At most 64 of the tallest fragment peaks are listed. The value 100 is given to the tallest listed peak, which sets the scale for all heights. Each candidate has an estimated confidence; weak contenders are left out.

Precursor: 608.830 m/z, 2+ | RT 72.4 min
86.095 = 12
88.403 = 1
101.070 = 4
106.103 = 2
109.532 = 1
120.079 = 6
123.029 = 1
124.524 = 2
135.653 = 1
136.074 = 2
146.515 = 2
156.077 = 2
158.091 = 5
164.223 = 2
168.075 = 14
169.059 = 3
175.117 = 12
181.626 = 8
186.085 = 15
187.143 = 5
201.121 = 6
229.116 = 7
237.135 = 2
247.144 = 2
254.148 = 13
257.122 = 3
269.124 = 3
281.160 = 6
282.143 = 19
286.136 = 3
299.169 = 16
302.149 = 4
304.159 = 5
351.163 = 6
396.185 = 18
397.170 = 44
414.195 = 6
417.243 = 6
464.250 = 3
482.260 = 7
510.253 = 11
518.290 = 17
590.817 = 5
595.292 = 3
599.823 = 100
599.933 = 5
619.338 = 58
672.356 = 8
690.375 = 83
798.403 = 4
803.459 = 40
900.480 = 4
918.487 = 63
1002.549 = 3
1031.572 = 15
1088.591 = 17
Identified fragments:
86.10	immonium L/I
101.07	a1
158.09	a2
168.08	b2-H2O
169.06	b2-NH3
175.12	y1
186.09	b2
201.12	int(ID-CO)
229.12	int(ID)
281.16	b3-H2O
282.14	b3-NH3
286.14	int(GID)
299.17	b3
304.16	y2
396.19	b4-H2O
397.17	b4-NH3
414.20	b4
417.24	y3
510.25	b5-NH3
518.29	y4
599.82	precursor-H2O^2+
619.34	y5
672.36	y6-H2O
690.38	y6
803.46	y7
900.48	y8-H2O
918.49	y8
1031.57	y9
1088.59	y10
Possible identities:
1. QGIDLATTLER, probability 0.99
PTMs: none; Chemical formula: C51H89N15O19; Monoisotopic mass: 1215.6459 Da; Explained intensity: 86%; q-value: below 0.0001; Order not shown by the fragments: none

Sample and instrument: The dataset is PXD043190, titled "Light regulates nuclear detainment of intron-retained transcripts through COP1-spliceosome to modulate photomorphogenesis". The sample is from Arabidopsis thaliana. Sample details: genotype: DCS2 overexpression (YFP tag); treatment: immunoprecipitation bait DCS2 (YFP tag). The peptides result from digestion with trypsin. Data were collected with HCD fragmentation on Orbitrap Fusion.